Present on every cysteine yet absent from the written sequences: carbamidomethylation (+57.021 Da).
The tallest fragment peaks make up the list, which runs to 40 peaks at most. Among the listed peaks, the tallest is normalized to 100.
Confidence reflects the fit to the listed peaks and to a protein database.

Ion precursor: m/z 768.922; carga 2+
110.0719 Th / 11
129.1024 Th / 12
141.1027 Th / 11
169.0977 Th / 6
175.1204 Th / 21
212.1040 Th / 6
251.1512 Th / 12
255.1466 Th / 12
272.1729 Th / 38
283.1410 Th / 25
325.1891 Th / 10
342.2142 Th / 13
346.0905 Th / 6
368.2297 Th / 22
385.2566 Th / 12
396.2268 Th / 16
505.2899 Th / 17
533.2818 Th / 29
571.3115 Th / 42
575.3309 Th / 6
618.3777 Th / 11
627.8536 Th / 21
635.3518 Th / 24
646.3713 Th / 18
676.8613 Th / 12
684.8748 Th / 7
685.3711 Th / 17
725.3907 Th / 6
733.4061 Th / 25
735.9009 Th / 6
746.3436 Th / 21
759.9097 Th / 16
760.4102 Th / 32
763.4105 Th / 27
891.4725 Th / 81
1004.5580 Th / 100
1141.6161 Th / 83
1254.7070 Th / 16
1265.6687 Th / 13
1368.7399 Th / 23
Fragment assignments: 175.1204 is y(1), 272.1729 is y(2), 385.2566 is y(3), 635.3518 is y(5), 763.4105 is y(6), 891.4725 is y(7), 1004.5580 is y(8), 1141.6161 is y(9), 571.3115 is y(9)++, 1254.7070 is y(10), 627.8536 is y(10)++, 1368.7399 is y(11), 684.8748 is y(11)++, 733.4061 is y(12)++, 169.0977 is b(2), 283.1410 is b(3), 396.2268 is b(4), 533.2818 is b(5), 646.3713 is b(6), 1265.6687 is b(11), 368.2297 is y(3)-NH3, 141.1027 is a(2), 255.1466 is a(3), 505.2899 is a(5), 618.3777 is a(6), 759.9097 is prec-H2O++, 760.4102 is prec-NH3++, 212.1040 is internal PN, 251.1512 is internal LH, 325.1891 is internal PNL, 575.3309 is internal PNLHL, 110.0719 is immonium H
Likeliest peptide: APNLHLQQSYLPR (99%)
Molecular formula: C69H109N21O19
Intensity explained: 90%
From protein: Stabilizer of axonemal microtubules 5 (SAXO5, Q8NA69)
Taxon: Homo sapiens
Precursor neutral mass: 1535.829 Da
Order not fixed by the main ion series: S9-Y10

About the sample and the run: Sample source (organism): Homo sapiens. Enzyme used for proteolysis: trypsin. The spectra were recorded with HCD fragmentation.